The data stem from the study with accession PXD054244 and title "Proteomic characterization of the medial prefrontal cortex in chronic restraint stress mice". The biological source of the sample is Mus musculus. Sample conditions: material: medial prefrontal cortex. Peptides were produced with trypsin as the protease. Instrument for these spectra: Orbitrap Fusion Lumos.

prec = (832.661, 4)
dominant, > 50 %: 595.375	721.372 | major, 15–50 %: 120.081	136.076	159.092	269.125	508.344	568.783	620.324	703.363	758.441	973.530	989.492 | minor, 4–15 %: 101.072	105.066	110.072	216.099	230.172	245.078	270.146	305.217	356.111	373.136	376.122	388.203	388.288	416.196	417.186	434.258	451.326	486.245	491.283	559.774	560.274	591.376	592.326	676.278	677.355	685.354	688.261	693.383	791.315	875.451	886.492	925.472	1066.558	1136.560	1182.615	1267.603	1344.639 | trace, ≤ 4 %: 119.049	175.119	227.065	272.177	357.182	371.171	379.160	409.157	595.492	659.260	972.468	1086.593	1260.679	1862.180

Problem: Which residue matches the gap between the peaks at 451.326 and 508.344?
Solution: It works out to 57.018, which fits glycine (G) (residue mass 57.021).

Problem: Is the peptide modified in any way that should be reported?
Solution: Yes. What should be reported: a TMTpro tag on the N-terminus and a TMTpro tag on K24.

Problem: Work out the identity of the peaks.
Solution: y1 +K(+304.21) at 451.326, y2 +G at 508.344, y3 +S at 595.375, y4 +Y at 758.441, y5 +Q at 886.492, y6 +S at 973.530, y9 +SSI at 1260.679, b1 +(+304.21)-E at 434.258, b2 +G at 491.283, b3 +E at 620.324, b4 +T at 721.372, b6 +PG at 875.451, b7 +N at 989.492, b8 +F at 1136.560, b9 +M at 1267.603, b4-18 at 703.363, b7-17 at 972.468, a3 at 592.326, internal SQ at 216.099, internal ED-18 at 227.065, internal ED at 245.078, internal PGN at 269.125, internal DEQ at 373.136, internal MED at 376.122, internal PGNF at 416.196, internal PGNFME at 676.278, imm(Q) at 101.072, imm(F) at 120.081, imm(Y) at 136.076, imm(W) at 159.092, tag ion at 305.217

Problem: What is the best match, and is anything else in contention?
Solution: (+304.21)-EGETPGNFMEDEQWLSSISQYSGK(+304.21), probability 99%

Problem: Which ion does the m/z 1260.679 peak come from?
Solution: Assignment for m/z 1260.679: y9, i.e. the last 9 residues (SSISQYSGK), charge 1+.

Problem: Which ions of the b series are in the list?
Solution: b1, b2, b3, b4, b6, b7, b8 and b9.

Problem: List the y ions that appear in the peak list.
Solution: y1, y2, y3, y4, y5, y6 and y9.

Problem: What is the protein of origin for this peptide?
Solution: Testican-2 (Spock2, Q9ER58), residues 31 to 54.